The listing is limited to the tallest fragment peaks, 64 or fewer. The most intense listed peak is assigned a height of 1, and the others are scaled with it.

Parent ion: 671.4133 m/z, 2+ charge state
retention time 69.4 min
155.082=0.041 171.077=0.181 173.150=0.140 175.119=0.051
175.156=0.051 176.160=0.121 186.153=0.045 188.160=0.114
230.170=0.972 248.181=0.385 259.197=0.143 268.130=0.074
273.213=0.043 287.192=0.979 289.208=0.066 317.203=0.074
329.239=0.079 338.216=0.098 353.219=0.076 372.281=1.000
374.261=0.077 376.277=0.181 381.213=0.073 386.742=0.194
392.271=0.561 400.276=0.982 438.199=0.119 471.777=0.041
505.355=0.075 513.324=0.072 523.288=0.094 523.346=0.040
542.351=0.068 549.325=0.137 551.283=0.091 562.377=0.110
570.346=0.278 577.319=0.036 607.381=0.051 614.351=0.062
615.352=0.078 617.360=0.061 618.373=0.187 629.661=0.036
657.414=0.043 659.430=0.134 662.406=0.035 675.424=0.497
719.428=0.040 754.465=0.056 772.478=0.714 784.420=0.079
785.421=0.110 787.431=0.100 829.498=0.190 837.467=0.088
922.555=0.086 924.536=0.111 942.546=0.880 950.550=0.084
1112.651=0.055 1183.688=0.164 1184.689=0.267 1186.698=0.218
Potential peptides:
1. [TMT6plex]-GLP[Oxidation]GPLGEK[TMT6plex], more likely than not, 70%
Neutral mass: 1340.812 Da
Explained peaks:
  376.277 y1 +K[TMT6plex]
  675.424 y4 +LGE
  338.216 y4²⁺
  772.478 y5 +P
  386.742 y5²⁺
  829.498 y6 +G
  942.546 y7 +P[Oxidation]
  471.777 y7²⁺
  287.192 b1 +[TMT6plex]-G
  400.276 b2 +L
  513.324 b3 +P[Oxidation]
  570.346 b4 +G
  657.414 y4-H2O
  754.465 y5-H2O
  924.536 y7-H2O
  259.197 a1
  372.281 a2
  542.351 a4
  662.406 precursor-H2O²⁺
  155.082 internal GP
  171.077 internal P[Oxidation]G
  268.130 internal P[Oxidation]GP
  381.213 internal LP[Oxidation]GP
  230.170 cleaved tag

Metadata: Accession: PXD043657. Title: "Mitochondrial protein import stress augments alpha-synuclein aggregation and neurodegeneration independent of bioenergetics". The sample is from Mus musculus. Experimental condition: material: spinal cord, Triton X-100 insoluble fraction; extract: 0.5% Triton X-100 insoluble fraction. Proteolysis was carried out with trypsin. Acquisition was done on Orbitrap Fusion Lumos.